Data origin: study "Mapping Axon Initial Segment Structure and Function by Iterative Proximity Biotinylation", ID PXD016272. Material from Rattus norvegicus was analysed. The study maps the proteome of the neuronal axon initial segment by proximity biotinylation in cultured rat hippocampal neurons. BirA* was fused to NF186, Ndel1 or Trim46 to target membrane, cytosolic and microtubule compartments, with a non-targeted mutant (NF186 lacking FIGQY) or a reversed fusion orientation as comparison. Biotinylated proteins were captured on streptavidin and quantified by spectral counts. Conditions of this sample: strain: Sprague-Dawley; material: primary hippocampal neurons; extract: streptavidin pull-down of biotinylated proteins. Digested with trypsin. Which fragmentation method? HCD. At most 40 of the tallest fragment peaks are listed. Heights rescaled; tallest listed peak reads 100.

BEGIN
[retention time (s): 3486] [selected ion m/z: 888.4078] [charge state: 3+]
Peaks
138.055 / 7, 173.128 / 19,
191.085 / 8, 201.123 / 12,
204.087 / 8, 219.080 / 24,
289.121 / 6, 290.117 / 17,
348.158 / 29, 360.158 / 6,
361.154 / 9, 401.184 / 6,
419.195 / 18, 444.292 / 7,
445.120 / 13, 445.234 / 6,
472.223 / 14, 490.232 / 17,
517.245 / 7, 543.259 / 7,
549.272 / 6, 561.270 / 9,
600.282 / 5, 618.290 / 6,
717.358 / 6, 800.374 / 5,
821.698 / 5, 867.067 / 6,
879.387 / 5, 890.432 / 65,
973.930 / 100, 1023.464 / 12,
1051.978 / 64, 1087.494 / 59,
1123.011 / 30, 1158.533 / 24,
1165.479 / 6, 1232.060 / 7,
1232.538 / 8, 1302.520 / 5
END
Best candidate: SIM[Oxidation]AAAGVPVVEGYHGNDQSDEC[Carbamidomethyl]LK, probable, 90%
Modified residues: oxidation on M3 and carbamidomethylation on C23; Mass error: +0.5 ppm; Bond coverage: 10 of 24; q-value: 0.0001; Protein: Methylcrotonoyl-CoA carboxylase subunit alpha, mitochondrial (Mccc1, Q5I0C3); Position in protein: 164-188; Protein's organism: Rattus norvegicus; Observed mass: 2662.202 Da; Residues whose order the peaks leave open: S1-I2, P9-H15, G16-D18, Q19-D21, E22-K25
Interpreted peaks: 173.128 a2+, 191.085 int. M[Oxidation]A-CO, 201.123 b2+, 219.080 int. M[Oxidation]A, 290.117 int. M[Oxidation]AA, 348.158 b3+, 361.154 int. M[Oxidation]AAA, 401.184 b4-H2O+, 419.195 b4+, 472.223 b5-H2O+, 490.232 b5+, 543.259 b6-H2O+, 549.272 y4+, 561.270 b6+, 600.282 b7-H2O+, 618.290 b7+, 717.358 b8+, 821.698 y23+++, 879.387 y7+, 973.930 y17++, 1023.464 y18++, 1051.978 y19++, 1087.494 y20++, 1123.011 y21++, 1158.533 y22++, 1165.479 y10+